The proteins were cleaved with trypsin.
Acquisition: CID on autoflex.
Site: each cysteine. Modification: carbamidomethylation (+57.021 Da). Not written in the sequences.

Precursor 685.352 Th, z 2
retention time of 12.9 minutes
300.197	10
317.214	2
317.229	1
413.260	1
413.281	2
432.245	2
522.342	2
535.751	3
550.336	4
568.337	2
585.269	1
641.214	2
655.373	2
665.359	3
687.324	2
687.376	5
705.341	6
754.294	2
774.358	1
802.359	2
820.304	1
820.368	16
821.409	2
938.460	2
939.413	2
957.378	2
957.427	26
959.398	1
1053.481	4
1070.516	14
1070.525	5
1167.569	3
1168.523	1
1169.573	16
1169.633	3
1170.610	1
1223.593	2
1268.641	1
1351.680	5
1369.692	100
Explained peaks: y3 +LGK = 317.214 | y4 +D = 432.245 | y7 +GTD = 705.341 | y8 +D = 820.368 | y9 +H = 957.427 | y10 +I = 1070.516 | y10^2 = 535.751 | y11 +V = 1169.573 | y12 +V = 1268.641 | b3 +TVV = 300.197 | b4 +I = 413.281 | b5 +H = 550.336 | b6 +D = 665.359 | b9 +GTD = 938.460 | b10 +D = 1053.481 | b12 +LG = 1223.593 | y7-H2O = 687.324 | y8-H2O = 802.359 | y9-H2O = 939.413 | a5 = 522.342 | prec = 1369.692
Interpretation: TVVIHDGTDDLGK 0.99
Mods: none | Formula: C58H96N16O22 | Calculated mass: 1368.6885 Da | Matched intensity: 84% | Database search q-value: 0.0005 | Observed mass: 1368.689 Da